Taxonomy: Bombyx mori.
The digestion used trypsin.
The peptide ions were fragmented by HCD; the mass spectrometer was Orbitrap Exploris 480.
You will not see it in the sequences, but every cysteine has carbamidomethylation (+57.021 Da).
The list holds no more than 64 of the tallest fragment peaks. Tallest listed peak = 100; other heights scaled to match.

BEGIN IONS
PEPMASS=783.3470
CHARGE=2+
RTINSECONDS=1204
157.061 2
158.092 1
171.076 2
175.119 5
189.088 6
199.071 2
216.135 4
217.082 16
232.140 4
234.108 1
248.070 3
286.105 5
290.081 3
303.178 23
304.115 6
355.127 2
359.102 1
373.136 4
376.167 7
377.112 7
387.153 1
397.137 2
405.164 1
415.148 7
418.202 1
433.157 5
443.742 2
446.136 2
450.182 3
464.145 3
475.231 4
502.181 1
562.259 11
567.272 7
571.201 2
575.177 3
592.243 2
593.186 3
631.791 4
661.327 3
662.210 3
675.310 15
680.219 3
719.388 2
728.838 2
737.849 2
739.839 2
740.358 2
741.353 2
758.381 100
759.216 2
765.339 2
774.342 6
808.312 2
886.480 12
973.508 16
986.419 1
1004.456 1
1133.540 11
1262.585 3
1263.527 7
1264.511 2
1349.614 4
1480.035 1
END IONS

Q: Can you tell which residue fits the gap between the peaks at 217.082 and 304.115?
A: Gap: 87.033 | Match: serine (S) | Residue mass: 87.032

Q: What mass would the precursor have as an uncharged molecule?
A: (m/z − 1.00728) × 2 = 1564.679 Da.

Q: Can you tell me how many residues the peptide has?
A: Residues: 15.

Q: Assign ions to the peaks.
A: 175.119 is y1 | 232.140 is y2 | 303.178 is y3 | 418.202 is y4 | 475.231 is y5 | 562.259 is y6 | 661.327 is y7 | 758.381 is y8 | 886.480 is y9 | 443.742 is y9²⁺ | 973.508 is y10 | 1133.540 is y11 | 567.272 is y11²⁺ | 1262.585 is y12 | 631.791 is y12²⁺ | 1349.614 is y13 | 675.310 is y13²⁺ | 739.839 is y14²⁺ | 217.082 is b2 | 304.115 is b3 | 433.157 is b4 | 593.186 is b5 | 680.219 is b6 | 808.312 is b7 | 1263.527 is b12 | 158.092 is y1-NH3 | 741.353 is y8-NH3 | 199.071 is b2-H2O | 286.105 is b3-H2O | 415.148 is b4-H2O | 575.177 is b5-H2O | 662.210 is b6-H2O | 986.419 is b9-H2O | 189.088 is a2 | 405.164 is a4 | 774.342 is p-H2O²⁺ | 216.135 is internal-SK | 248.070 is internal-CS | 290.081 is internal-EC | 359.102 is internal-SEC-H2O | 376.167 is internal-CSK | 377.112 is internal-SEC | 464.145 is internal-SECS

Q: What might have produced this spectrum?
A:
1. SESECSKPVSGDAGR: near certain, 99%